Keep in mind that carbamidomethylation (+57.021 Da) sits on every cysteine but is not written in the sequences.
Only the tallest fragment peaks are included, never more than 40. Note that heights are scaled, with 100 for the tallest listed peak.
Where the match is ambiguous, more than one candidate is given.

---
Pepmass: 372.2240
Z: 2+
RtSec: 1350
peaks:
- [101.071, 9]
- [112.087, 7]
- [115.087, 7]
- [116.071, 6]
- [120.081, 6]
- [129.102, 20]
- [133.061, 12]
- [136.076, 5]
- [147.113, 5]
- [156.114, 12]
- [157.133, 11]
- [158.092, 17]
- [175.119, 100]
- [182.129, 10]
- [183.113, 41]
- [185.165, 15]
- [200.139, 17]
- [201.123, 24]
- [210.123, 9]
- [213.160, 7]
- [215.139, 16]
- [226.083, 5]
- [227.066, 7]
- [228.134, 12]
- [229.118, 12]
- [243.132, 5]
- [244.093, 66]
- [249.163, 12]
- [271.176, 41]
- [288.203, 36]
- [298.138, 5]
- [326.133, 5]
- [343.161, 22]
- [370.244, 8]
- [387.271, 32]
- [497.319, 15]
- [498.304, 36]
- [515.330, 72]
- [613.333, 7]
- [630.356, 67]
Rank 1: LDQVIR - 99%
Elemental formula: C32H58N10O10; Theoretical neutral mass: 742.4337 Da; Cleavages seen: 5 of 5; Precursor neutral mass: 742.433 Da
Fragment matches:
imm Q: 101.071
imm R-NH3: 112.087
y1-NH3: 158.092
y1: 175.119
int VI-CO: 185.165
int QV-CO: 200.139
a2: 201.123
int VI: 213.160
int QV: 228.134
b2: 229.118
int DQ: 244.093
y2-NH3: 271.176
y2: 288.203
int DQV: 343.161
y3-NH3: 370.244
y3: 387.271
y4-H2O: 497.319
y4-NH3: 498.304
y4: 515.330
y5-NH3: 613.333
y5: 630.356

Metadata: The sample: run type: standard. Ions fragmented via HCD. Source: synthetic peptides.